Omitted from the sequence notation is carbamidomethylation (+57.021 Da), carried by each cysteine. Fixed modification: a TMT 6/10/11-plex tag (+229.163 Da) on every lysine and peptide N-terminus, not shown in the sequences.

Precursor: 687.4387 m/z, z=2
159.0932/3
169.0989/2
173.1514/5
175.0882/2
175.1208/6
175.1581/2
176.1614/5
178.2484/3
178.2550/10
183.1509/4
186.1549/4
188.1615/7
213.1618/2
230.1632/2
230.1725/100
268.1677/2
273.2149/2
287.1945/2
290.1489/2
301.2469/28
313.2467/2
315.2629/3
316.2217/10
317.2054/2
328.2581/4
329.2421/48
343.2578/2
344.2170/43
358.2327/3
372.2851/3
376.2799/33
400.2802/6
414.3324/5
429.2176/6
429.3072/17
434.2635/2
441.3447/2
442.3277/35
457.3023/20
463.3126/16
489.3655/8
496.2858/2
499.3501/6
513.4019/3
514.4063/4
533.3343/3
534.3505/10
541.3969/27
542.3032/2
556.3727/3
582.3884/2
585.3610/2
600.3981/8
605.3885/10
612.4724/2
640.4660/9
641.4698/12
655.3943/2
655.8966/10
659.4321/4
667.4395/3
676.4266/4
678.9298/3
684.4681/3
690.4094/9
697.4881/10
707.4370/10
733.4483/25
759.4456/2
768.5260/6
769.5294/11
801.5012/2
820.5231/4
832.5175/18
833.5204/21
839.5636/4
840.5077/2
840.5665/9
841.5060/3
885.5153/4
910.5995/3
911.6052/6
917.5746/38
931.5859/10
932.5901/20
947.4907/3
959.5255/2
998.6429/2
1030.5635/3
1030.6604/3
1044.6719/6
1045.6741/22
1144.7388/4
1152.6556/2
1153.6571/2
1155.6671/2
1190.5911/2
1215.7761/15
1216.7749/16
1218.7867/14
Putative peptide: NIPIW(+31.99)IK
How sure: high
Other candidates: n/a
Modifications: dioxidation on W5
Elemental formula: C60[13C]8H110N12[15N]2O15
Calculated monoisotopic mass: 1372.8484 Da
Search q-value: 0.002
Protein: Aspartokinase (Dhaf_3659, B8FQY9)
Observed mass: 1372.863 Da
Assignments: W immonium = 159.0932; whole tag = 230.1725; a1 = 316.2217; b1 = 344.2170; y1 = 376.2799; internal PIW(+31.99) = 429.2176; a2 = 429.3072; b2 = 457.3023; y2 = 489.3655; internal IPIW(+31.99) = 542.3032; b4 = 667.4395; precursor-NH3++ = 678.9298; y3-NH3 = 690.4094; y3 = 707.4370; y4 = 820.5231; b5 = 885.5153; y5 = 917.5746; y6 = 1030.6604

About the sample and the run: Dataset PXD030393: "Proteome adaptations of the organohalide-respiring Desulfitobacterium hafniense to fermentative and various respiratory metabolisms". The specimen is from Desulfitobacterium hafniense DCB-2. Conditions of this sample: strain: DCB-2; material: cells; extract: OFF-Gel peptide fraction; fraction: 12. For digestion, trypsin was used. Fragmentation: HCD; instrument: Orbitrap Fusion Lumos.